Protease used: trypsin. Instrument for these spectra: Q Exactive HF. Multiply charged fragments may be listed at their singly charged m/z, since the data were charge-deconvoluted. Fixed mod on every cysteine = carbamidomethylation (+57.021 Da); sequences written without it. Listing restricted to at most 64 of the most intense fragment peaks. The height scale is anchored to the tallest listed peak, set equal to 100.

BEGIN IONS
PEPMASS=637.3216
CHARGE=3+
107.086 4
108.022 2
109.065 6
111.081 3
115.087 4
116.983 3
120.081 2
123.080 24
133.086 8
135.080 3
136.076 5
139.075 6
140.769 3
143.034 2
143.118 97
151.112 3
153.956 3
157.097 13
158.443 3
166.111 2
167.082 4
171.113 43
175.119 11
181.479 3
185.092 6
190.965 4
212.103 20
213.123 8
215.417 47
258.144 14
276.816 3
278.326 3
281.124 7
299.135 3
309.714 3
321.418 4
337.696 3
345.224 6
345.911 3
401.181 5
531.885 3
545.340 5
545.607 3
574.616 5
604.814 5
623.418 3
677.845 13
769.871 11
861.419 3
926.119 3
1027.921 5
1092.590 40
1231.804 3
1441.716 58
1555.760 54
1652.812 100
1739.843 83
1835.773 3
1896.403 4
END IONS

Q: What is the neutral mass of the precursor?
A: A neutral mass of 1908.943 Da follows from (m/z − 1.00728) × 3.

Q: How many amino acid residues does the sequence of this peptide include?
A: The peptide is 18 residues long.

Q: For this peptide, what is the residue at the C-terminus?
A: Arginine [R].

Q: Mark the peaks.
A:
  175.119 y1 +R
  345.224 y3 +GI
  545.340 y5 +SL
  1092.590 y10
  677.845 y12++ +FD
  1441.716 y13 +S
  1555.760 y14 +N
  1652.812 y15 +P
  1739.843 y16 +S
  171.113 b2 +GI
  258.144 b3 +S
  769.871 y14-NH3++
  861.419 y16-H2O++
  143.118 a2
  157.097 internal SP-CO
  167.082 internal SP-H2O
  185.092 internal SP
  212.103 internal PN
  281.124 internal SPN-H2O
  299.135 internal SPN
  120.081 immonium F
  136.076 immonium Y

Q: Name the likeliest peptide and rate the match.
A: GISPNSFDGRGNYSLGIR
Estimated probability: 0.99
Lower-ranked matches: none in contention

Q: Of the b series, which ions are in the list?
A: b2 and b3.